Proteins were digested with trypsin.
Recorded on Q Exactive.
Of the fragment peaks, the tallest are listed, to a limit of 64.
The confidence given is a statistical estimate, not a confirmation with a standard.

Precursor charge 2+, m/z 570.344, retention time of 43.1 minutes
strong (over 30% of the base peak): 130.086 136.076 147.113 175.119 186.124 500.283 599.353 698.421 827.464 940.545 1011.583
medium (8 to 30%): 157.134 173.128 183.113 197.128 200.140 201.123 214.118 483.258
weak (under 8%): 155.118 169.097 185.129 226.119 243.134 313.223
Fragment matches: 157.134 = internal AI-CO | 175.119 = y1 | 183.113 = b2-NH3 | 185.129 = internal AI | 197.128 = internal VP | 200.140 = b2 | 243.134 = internal IE | 313.223 = b3 | 483.258 = y4-NH3 | 500.283 = y4 | 599.353 = y5 | 698.421 = y6 | 827.464 = y7 | 940.545 = y8 | 1011.583 = y9
Candidates, best first:
1) KAIEVVPVER (prob. 0.99)
Theoretical neutral mass: 1138.6710 Da
Share of listed intensity explained: 69%
Backbone bonds with an ion: 7 of 9
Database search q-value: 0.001
Measured neutral mass: 1138.673 Da